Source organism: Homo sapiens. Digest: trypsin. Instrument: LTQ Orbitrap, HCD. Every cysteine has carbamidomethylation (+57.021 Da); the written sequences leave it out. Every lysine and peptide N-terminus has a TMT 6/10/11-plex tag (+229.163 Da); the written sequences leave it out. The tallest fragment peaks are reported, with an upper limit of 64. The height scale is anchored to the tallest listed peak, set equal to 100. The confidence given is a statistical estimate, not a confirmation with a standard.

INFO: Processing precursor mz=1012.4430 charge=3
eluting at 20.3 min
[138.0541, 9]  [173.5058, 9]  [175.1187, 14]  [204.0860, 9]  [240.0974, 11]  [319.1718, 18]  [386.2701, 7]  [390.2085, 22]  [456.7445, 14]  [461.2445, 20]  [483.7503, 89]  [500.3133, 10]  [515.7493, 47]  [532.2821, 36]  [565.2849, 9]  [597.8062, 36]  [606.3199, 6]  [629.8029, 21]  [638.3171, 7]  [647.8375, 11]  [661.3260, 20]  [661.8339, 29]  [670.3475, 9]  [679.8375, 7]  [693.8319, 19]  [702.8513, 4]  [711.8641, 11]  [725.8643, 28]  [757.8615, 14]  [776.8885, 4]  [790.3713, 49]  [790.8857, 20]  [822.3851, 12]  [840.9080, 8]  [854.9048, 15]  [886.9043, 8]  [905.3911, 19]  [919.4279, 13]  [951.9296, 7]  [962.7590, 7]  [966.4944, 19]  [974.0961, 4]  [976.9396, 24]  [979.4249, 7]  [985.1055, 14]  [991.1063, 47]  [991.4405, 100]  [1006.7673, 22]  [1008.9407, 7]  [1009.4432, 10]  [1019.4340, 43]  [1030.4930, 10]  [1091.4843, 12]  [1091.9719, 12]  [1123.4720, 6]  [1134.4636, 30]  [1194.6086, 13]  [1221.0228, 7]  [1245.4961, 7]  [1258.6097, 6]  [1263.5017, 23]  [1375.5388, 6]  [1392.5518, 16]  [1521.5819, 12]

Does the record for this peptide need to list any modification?
Yes, the following: oxidation on M8.

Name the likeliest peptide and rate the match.
RGGPGGGM(ox)DVEQQEEEDNDEEAAAGSR
Estimated confidence: 99%

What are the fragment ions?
[(991.4405, "p-CH4SO+++ 13C"), (790.3713, "y8"), (991.1063, "p-CH4SO+++"), (515.7493, "b9++"), (1019.4340, "y10"), (532.2821, "y6"), (1134.4636, "y11"), (1263.5017, "y12"), (390.2085, "y4"), (1006.7673, "p-NH3+++"), (629.8029, "b11++"), (661.3260, "y7"), (461.2445, "y5"), (966.4944, "b9-CH4SO"), (905.3911, "y9"), (693.8319, "b12++"), (319.1718, "y3"), (1392.5518, "y13"), (175.1187, "y1"), (757.8615, "b13++"), (1194.6086, "b11-CH4SO"), (1521.5819, "y14"), (822.3851, "b14++"), (1009.4432, "b17++ 13C"), (1030.4930, "b9"), (500.3133, "b3"), (565.2849, "b10++"), (886.9043, "b15++"), (1245.4961, "y12-H2O"), (1008.9407, "b17++"), (386.2701, "b1"), (1258.6097, "b11"), (1123.4720, "b19++")]

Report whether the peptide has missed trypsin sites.
Cleavage did not occur after R1; the total is 1.

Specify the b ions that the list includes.
b1, b3, b9, b10, b11, b12, b13, b14, b15, b17 and b19.